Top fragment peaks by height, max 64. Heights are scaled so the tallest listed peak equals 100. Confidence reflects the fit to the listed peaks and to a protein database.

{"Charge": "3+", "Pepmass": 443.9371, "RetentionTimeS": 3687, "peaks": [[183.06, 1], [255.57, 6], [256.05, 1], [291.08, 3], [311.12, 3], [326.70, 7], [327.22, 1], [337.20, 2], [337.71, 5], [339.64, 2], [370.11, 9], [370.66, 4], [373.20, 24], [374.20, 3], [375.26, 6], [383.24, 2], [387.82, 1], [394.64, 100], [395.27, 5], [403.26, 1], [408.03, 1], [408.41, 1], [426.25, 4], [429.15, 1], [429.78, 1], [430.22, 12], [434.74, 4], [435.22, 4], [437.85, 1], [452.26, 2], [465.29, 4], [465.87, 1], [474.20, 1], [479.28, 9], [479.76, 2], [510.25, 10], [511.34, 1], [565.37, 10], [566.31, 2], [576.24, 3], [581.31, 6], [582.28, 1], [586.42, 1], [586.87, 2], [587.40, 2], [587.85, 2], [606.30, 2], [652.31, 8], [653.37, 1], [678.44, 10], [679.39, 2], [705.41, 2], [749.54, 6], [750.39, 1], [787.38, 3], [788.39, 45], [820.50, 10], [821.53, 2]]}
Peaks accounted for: 373.20 y3 +PTR, 510.25 y4 +H, 255.57 y4^2+, 581.31 y5 +A, 291.08 y5^2+, 652.31 y6 +A, 326.70 y6^2+, 452.26 b1 +(tmtpro)-F, 565.37 b2 +L, 678.44 b3 +I, 749.54 b4 +A, 375.26 b4^2+, 820.50 b5 +A, 479.28 b6^2+ +H, 511.34 y4 13C, 566.31 b2 13C, 582.28 y5 13C, 653.37 y6 13C, 679.39 b3 13C, 750.39 b4 13C, 821.53 b5 13C
Best candidate: (tmtpro)-FLIAAHPTR
Conf.: almost certain
Modifications: a TMTpro tag on the N-terminus; Chemical formula: C56[13C]7H101N15[15N]2O14; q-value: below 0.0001; Source protein: ABC transporter ATP-binding protein (KY5_5019, A0A291QEU7); Organism: Streptomyces formicae; Order taken from the database: P7-R9

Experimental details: Sample species: Streptomyces formicae. Experimental condition: material: whole-cell biomass; medium: SFM agar; time: 5 days growth. Cleavage enzyme: trypsin. Instrument: Orbitrap Eclipse; fragmentation: CID. Fragments were measured at unit resolution, so match them within 0.5 m/z.